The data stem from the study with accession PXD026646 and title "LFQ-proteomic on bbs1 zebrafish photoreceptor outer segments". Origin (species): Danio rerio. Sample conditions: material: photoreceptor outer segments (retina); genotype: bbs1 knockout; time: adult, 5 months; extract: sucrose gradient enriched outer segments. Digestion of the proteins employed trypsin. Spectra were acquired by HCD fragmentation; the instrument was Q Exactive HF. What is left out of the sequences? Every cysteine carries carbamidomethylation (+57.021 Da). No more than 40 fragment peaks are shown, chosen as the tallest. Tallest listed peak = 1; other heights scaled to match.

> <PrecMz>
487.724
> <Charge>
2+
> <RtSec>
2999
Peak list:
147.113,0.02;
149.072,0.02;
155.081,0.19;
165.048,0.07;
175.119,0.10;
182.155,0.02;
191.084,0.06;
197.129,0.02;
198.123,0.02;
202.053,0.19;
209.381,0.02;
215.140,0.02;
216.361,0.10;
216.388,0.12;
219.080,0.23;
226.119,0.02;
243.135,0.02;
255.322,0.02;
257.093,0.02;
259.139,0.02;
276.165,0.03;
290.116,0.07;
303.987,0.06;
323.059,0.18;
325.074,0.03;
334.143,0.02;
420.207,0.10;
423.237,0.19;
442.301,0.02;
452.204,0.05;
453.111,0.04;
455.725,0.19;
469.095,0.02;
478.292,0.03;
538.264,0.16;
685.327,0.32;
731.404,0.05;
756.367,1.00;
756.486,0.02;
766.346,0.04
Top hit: AM[Oxidation]AFDFTR (99%)
Chemical formula: C43H63N11O13S; Bond coverage: 7 of 7; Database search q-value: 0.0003; Stretches of unproven order: none
Annotation: b2-CH4SO 155.081; y1 175.119; a2 191.084; b2 219.080; b3-CH4SO 226.119; y2-NH3 259.139; y2 276.165; b3 290.116; y7-CH4SO++ 420.207; y3 423.237; y7++ 452.204; p-CH4SO++ 455.725; y4 538.264; y5 685.327; y6 756.367